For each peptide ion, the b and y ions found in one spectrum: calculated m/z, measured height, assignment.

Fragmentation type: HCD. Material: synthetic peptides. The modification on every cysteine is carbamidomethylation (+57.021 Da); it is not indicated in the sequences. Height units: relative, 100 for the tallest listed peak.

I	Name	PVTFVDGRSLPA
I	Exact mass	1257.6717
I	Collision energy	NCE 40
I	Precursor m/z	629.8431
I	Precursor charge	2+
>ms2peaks
{600.346, 100} = y6+
{197.128, 58} = b2+
{187.108, 49} = y2+
{1062.558, 47} = y10+
{715.373, 44} = y7+
{814.442, 29} = y8+
{298.176, 23} = b3+
{961.510, 23} = y9+
{716.361, 15} = b7+
{1161.626, 11} = y11+
{445.245, 4} = b4+
{872.462, 4} = b8+
{959.495, 4} = b9+
{300.192, 3} = y3+
{543.325, 3} = y5+
{544.313, 2} = b5+
$$$$

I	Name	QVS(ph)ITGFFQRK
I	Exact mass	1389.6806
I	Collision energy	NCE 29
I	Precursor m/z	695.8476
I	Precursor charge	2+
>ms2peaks
{883.478, 100} = y7+
{782.431, 72} = y6+
{996.562, 23} = y8+
{578.341, 21} = y4+
{228.134, 13} = b2+
{431.272, 12} = y3+
{147.113, 11} = y1+
{303.214, 10} = y2+
{725.409, 10} = y5+
{442.243, 9} = y7++
{622.795, 8} = b10++
$$$$

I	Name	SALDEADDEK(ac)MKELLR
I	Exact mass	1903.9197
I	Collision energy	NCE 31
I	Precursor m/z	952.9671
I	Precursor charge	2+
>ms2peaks
{1318.667, 100} = y10+
{1203.640, 84} = y9+
{1389.704, 84} = y11+
{175.119, 59} = y1+
{530.330, 59} = y4+
{159.076, 58} = b2+
{789.465, 52} = y6+
{759.877, 51} = y12++
{873.933, 49} = y14++
{387.187, 48} = b4+
{1088.613, 46} = y8+
{1633.774, 46} = y13+
{401.287, 41} = y3+
{959.571, 41} = y7+
{817.391, 37} = y13++
{658.425, 35} = y5+
{1518.747, 33} = y12+
{695.356, 17} = y11++
{288.203, 16} = y2+
{272.160, 14} = b3+
{516.230, 11} = b5+
{602.324, 11} = y9++
{909.451, 11} = y15++
$$$$

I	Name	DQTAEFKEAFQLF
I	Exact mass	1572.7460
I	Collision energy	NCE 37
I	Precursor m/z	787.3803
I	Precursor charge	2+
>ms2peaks
{244.093, 100} = b2+
{166.086, 51} = y1+
{279.170, 38} = y2+
{1020.463, 25} = b9+
{345.140, 23} = b3+
{545.220, 17} = b5+
{949.426, 15} = b8+
{692.289, 9} = b6+
{416.178, 6} = b4+
{882.472, 6} = y7+
{1167.532, 5} = b10+
{820.384, 4} = b7+
{1029.540, 2} = y8+
{1295.590, 2} = b11+
$$$$